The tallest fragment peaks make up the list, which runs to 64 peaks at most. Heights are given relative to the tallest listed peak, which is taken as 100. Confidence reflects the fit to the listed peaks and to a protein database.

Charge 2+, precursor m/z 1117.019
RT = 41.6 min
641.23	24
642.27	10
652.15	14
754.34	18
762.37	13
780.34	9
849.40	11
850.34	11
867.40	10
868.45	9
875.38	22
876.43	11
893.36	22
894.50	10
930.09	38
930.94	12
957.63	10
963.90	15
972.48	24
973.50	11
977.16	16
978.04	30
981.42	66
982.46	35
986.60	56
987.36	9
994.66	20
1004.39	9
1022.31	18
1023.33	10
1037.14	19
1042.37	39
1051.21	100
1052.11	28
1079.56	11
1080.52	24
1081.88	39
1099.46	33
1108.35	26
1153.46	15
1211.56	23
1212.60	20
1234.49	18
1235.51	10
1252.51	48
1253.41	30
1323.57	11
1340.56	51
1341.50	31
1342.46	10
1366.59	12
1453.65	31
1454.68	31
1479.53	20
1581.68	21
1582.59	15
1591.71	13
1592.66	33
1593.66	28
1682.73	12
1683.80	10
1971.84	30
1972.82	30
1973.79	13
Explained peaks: y5 641.23, y6 +I 754.34, y7 +L 867.40, y8 +N 981.42, y9 +V 1080.52, y10 +M 1211.56, y11 +E 1340.56, y12 +I 1453.65, y14 +GA 1581.68, y15 +T 1682.73, y17^2 +C(cam)A 957.63, b6 652.15, b8 +GA 780.34, b9 +I 893.36, b10 +E 1022.31, b11 +M 1153.46, b12 +V 1252.51, b13 +N 1366.59, b14 +L 1479.53, b15 +I 1592.66, b17^2 +HE 930.09, b18 +I 1971.84, b18^2 986.60, b19^2 +E 1051.21, y7-H2O 849.40, y7-NH3 850.34, y11-NH3 1323.57, y19-H2O^2 1079.56, b9-H2O 875.38, b10-H2O 1004.39, b12-H2O 1234.49, y5 iso1 642.27, b9-H2O iso1 876.43, b9 iso1 894.50, y8 iso1 982.46, b10 iso1 1023.33, y10 iso1 1212.60, b12-H2O iso1 1235.51, b12 iso1 1253.41, y11 iso1 1341.50, y12 iso1 1454.68, y14 iso1 1582.59, b15 iso1 1593.66, y15 iso1 1683.80, b18 iso1 1972.82
Putative peptide: GFDC(cam)ATGAIEMVNLIHEIEN
Certainty: confident
Runners-up: none
PTMs: carbamidomethylation on C4; Formula: C95H149N25O33S2; Calculated mass: 2232.0191 Da; Share of listed intensity explained: 74%; Bond coverage: 14 of 19; Precursor neutral mass: 2232.023 Da; Stretches of unproven order: G1-D3, C4-A5, G7-A8, H16-E17

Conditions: The sample comes from Eubacterium limosum. The protease used was trypsin. Acquisition instrument: Orbitrap Fusion. Expect fragment mass errors of up to 0.5 m/z.